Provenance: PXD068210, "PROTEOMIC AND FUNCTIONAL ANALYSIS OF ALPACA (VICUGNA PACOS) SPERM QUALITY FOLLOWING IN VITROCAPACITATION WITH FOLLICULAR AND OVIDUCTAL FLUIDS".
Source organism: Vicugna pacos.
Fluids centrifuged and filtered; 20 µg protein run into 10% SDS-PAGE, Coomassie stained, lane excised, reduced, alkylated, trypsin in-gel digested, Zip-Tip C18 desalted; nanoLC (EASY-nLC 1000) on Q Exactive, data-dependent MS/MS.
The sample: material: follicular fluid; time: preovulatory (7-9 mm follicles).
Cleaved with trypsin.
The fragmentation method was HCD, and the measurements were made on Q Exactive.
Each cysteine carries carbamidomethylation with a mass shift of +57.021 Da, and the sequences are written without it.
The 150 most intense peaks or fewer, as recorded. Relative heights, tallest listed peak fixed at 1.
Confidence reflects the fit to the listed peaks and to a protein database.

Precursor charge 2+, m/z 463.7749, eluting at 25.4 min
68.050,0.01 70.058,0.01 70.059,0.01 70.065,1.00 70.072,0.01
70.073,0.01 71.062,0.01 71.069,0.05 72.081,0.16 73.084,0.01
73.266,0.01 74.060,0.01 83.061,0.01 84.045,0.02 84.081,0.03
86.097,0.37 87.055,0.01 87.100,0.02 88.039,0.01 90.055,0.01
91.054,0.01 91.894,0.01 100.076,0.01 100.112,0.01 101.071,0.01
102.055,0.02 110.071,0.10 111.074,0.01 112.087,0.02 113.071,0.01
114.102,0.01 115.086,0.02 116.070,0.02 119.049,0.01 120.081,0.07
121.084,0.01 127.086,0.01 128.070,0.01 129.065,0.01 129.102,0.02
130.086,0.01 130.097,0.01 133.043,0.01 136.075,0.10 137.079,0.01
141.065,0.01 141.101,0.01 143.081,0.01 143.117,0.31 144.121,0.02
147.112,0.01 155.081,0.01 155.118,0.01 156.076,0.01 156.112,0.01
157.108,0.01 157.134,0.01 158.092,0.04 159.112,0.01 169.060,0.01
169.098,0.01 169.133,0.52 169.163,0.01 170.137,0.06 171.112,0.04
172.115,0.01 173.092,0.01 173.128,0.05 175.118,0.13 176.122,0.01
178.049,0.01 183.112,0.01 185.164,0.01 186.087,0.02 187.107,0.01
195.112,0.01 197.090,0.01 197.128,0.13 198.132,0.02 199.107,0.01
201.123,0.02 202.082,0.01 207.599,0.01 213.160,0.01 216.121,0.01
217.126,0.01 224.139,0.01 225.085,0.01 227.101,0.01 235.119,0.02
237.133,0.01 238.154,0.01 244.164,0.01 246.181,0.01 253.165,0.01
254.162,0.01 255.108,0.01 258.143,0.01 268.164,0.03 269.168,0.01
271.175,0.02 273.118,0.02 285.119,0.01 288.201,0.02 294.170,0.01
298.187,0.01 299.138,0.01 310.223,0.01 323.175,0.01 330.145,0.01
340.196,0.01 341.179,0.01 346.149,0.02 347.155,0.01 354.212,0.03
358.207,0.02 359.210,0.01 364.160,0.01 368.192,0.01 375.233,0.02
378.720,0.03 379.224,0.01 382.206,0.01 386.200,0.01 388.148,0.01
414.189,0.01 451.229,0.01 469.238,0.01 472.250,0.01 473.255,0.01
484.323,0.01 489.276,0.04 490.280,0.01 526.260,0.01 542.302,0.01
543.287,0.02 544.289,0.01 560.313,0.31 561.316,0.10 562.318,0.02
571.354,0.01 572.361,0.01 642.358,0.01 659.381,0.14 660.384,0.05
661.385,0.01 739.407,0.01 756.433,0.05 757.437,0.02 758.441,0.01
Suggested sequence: GLPVANSLR
Confidence: very high
Modified residues: none
Monoisotopic mass: 925.5345 Da
Precursor mass error: +0.8 ppm
Share of listed intensity explained: 80%
Bonds covered: 7 of 8
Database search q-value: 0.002
Source protein: Complement C4-A (C4A, A0ABM5BYE7)
Location: 551-559
Species: Vicugna pacos
Observed mass: 925.535 Da
Peak assignments: 70.07 (imm. P) | 72.08 (imm. V) | 73.08 (imm. V 13C) | 86.10 (imm. L/I) | 87.06 (imm. N) | 87.10 (imm. L/I 13C) | 112.09 (imm. R-NH3) | 143.12 (a2) | 144.12 (a2 13C) | 157.11 (y1-H2O) | 158.09 (y1-NH3) | 169.13 (int(PV-CO)) | 170.14 (int(PV-CO) 13C) | 171.11 (b2) | 172.12 (b2 13C) | 173.13 (int(SL-CO)) | 175.12 (y1) | 176.12 (y1 13C) | 183.11 (int(SL-H2O)) | 186.09 (int(AN)) | 197.13 (int(PV)) | 198.13 (int(PV) 13C) | 201.12 (int(SL)) | 202.08 (int(NS)) | 255.11 (int(ANS-H2O)) | 268.16 (b3) | 269.17 (b3 13C) | 271.18 (y2-NH3) | 273.12 (int(ANS)) | 288.20 (y2) | 358.21 (y3-NH3) | 359.21 (y3-NH3 13C) | 375.23 (y3) | 378.72 (y7(2+)) | 379.22 (y7(2+) 13C) | 382.21 (int(PVAN)) | 386.20 (int(ANSL)) | 469.24 (int(PVANS)) | 472.25 (y4-NH3) | 473.26 (y4-NH3 13C) | 489.28 (y4) | 490.28 (y4 13C) | 542.30 (y5-H2O) | 543.29 (y5-NH3) | 544.29 (y5-NH3 13C) | 560.31 (y5) | 561.32 (y5 13C) | 562.32 (y5 13C2) | 642.36 (y6-NH3) | 659.38 (y6) | 660.38 (y6 13C) | 661.39 (y6 13C2) | 739.41 (y7-NH3) | 756.43 (y7) | 757.44 (y7 13C) | 758.44 (y7 13C2)